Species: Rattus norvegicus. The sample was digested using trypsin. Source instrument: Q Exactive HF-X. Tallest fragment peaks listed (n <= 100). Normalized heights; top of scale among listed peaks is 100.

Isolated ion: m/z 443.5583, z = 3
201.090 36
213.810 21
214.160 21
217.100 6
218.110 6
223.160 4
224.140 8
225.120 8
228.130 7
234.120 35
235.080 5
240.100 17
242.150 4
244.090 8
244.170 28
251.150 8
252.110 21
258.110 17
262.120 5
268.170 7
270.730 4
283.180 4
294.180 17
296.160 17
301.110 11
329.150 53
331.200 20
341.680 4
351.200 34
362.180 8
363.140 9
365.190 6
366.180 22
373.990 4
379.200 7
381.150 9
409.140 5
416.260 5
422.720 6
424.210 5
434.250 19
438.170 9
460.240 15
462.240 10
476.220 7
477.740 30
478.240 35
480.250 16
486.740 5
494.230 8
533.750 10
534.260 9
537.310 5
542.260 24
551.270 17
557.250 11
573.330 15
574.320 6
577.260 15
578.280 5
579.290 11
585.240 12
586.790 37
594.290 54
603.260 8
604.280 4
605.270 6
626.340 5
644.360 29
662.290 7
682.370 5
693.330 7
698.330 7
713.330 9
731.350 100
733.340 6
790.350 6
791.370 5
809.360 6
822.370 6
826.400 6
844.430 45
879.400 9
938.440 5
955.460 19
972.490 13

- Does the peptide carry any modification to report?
  None.

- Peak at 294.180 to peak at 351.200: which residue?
  Gap of 57.020 observed, consistent with residue mass 57.021 for glycine (G).

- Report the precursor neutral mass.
  1327.653 Da, i.e. (m/z − 1.00728) × 3.

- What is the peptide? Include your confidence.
  1. GVAEQLHNEGFK | confident, 99%

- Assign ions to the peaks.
  * 731.35 = y6
* 594.29 = y5
* 844.43 = y7
* 586.79 = y10(2+)
* 478.24 = y8-NH3(2+)
* 351.20 = y3
* 477.74 = y8-H2O(2+)
* 542.26 = y9-H2O(2+)
* 366.18 = y6(2+)
* 252.11 = internal HN
* 955.46 = y8-NH3
* 240.10 = internal EQ-H2O
* 551.27 = y9(2+)
* 294.18 = y2
* 258.11 = internal EQ
* 480.25 = y4
* 577.26 = y5-NH3
* 972.49 = y8
* 462.24 = y4-H2O
* 381.15 = internal HNE
* 438.17 = internal HNEG
* 363.14 = internal HNE-H2O
* 713.33 = y6-H2O
* 251.15 = internal LH
* 228.13 = b3
* 422.72 = y7(2+)
* 578.28 = y10-NH3(2+)
* 486.74 = y8(2+)
* 242.15 = internal QL

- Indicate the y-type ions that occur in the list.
  y2, y3, y4, y5, y6, y7, y8, y9 and y10.

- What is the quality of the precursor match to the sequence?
  That is an error of +0.8 ppm, since the calculated m/z is 443.5580.